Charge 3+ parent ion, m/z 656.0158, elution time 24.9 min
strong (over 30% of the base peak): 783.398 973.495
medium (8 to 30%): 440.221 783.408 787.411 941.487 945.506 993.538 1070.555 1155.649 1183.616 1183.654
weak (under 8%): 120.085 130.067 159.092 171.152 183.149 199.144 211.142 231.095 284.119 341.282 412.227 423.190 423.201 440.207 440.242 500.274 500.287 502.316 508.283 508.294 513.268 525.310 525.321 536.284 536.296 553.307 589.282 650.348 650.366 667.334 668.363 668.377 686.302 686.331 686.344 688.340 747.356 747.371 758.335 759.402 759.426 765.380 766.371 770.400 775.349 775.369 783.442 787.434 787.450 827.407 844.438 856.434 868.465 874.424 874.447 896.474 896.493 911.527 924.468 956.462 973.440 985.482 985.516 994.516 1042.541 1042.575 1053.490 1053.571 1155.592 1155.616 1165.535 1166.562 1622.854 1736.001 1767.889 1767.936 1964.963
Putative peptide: VVFRNGNWPIPGERIPD
Confidence: confident
Next best: none
Modified residues: none
Elemental formula: C90H136N26O24
Cleavages seen: 10 of 16
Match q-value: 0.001
Neutral mass: 1965.026 Da
Peak labels: y2 +PD = 231.095; y4 +RI = 500.287; y6 +GE = 686.344; y7 +P = 783.398; y8 +I = 896.493; y9 +P = 993.538; y15 = 1767.889; b2 +VV = 199.144; b4 +FR = 502.316; b7 +NGN = 787.411; b8 +W = 973.495; b9 +P = 1070.555; b10 +I = 1183.654; b14 = 1622.854; b15 2+ +I = 868.465; y7-H2O = 765.380; y7-NH3 = 766.371; y12-NH3 2+ = 667.334; b7-NH3 = 770.400; b8-NH3 = 956.462; a2 = 171.152; a7 = 759.426; a8 = 945.506; a10 = 1155.649; precursor-NH3 3+ = 650.348; int(PI-CO) = 183.149; int(PI) = 211.142; int(PGERI) = 553.307; int(PIPGER) = 650.366; imm(W) = 159.092

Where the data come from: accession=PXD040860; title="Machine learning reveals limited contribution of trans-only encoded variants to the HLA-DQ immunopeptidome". Sample origin: Homo sapiens. Sample conditions: run type: fraction series; strain: IHW09084; material: HLA-homozygous B lymphoblastoid cells; medium: RPMI with 15% fetal bovine serum and sodium pyruvate; extract: HLA-DQ-bound peptides (SPVL3 antibody affinity eluate); fraction: RP-HPLC fraction 22. Peptides analyzed as is, no protease digest. Spectra from TripleTOF 5600.